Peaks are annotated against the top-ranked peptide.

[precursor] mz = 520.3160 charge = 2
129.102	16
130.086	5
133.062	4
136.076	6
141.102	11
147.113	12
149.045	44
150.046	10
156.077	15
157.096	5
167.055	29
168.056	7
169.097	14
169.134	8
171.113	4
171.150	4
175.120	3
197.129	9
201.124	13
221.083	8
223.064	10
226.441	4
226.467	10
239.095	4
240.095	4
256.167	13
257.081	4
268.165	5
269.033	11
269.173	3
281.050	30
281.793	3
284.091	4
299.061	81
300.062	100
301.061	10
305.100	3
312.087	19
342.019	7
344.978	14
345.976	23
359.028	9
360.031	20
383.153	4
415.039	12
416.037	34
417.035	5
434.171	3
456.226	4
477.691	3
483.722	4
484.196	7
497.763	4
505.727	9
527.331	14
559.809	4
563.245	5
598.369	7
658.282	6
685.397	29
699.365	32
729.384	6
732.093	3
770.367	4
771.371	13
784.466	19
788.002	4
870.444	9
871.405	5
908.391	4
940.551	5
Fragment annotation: [(175.120, "y1"), (527.331, "y5"), (598.369, "y6"), (685.397, "y7"), (784.466, "y8"), (940.551, "y10"), (157.096, "b2"), (256.167, "b3"), (129.102, "a2")]
Assignment: VGVVSAPALAR
Confidence in the match: strong
Modified residues: none
Molecular formula: C46H82N14O13
Theoretical neutral mass: 1038.6186 Da
Mass error: -1.1 ppm
Bond coverage: 7 of 10
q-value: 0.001
Measured neutral mass: 1038.617 Da
Stretches of unproven order: P7-A10

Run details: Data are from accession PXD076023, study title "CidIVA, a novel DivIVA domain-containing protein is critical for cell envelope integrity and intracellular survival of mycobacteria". The study examines the function of DivIVA-domain proteins of Mycobacterium smegmatis, here the interaction partners of Msm5083 in lipid biogenesis. Anti-FLAG immunoprecipitates from a strain expressing 3XFLAG-tagged Msm5083 and from a control strain carrying the empty 3XFLAG vector, both grown 12 h, were compared in four biological replicates each. Conditions of this sample: organism: Mycobacterium smegmatis; material: cell lysate immunoprecipitate; treatment: anti-FLAG pull-down; time: 12 h growth. Digestion protease: trypsin. These are HCD spectra acquired on orbitrap.